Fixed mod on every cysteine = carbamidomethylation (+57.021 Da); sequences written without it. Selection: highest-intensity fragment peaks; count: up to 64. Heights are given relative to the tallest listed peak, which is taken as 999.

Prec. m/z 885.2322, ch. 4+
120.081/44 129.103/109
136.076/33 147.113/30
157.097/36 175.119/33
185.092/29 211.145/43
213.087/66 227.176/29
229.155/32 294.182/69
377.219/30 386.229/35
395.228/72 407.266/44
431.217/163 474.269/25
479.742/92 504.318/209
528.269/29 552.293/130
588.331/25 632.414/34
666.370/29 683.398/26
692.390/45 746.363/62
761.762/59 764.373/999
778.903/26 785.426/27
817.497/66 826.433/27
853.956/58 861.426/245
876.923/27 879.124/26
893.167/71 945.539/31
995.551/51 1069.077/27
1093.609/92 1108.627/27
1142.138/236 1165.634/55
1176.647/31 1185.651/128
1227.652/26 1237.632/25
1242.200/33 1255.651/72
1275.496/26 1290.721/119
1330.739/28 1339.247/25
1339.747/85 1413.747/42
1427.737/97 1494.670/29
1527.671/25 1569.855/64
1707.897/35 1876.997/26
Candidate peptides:
#1 RFTFPDPPPLSPPVLGLHGVTFGYQGQKPLFK (confidence 0.99)
Matched intensity: 83%
Bonds covered: 20 of 31
From protein: ATP-binding cassette sub-family F member 1 (ABCF1, Q8NE71)
Species: Homo sapiens
Order not shown by the fragments: R1-F4, P5-D6, P13-V14, G16-L17, G19-V20, T21-F22, G23-Q25, G26-Q27
Ion assignments: 120.081 -> immonium F; 129.103 -> y1-H2O; 136.076 -> immonium Y; 147.113 -> y1; 157.097 -> internal-GV; 185.092 -> internal-SP; 211.145 -> internal-PL; 213.087 -> internal-PD; 294.182 -> y2; 395.228 -> internal-PPLS; 407.266 -> y3; 431.217 -> b7++; 479.742 -> b8++; 504.318 -> y4; 528.269 -> b9++; 552.293 -> b4; 632.414 -> y5; 746.363 -> b6-H2O; 761.762 -> y21+++; 764.373 -> b6; 785.426 -> y14++; 817.497 -> y7; 853.956 -> y15++; 861.426 -> b7; 893.167 -> y25+++; 995.551 -> y18++; 1093.609 -> y20++; 1142.138 -> y21++; 1165.634 -> y10; 1176.647 -> y22-H2O++; 1185.651 -> y22++; 1227.652 -> a11; 1237.632 -> b11-H2O; 1242.200 -> y23++; 1255.651 -> b11; 1290.721 -> y24++; 1330.739 -> y25-NH3++; 1339.247 -> y25++; 1413.747 -> y12; 1569.855 -> y14; 1876.997 -> y17

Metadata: Species: Homo sapiens. The sample: clinical group: histologically normal; time: adult; material: natural killer cells; extract: basic reversed-phase peptide fractionation; method: basic reversed-phase fractionation, LTQ Orbitrap Elite; fraction: 02. Peptides were fragmented with HCD.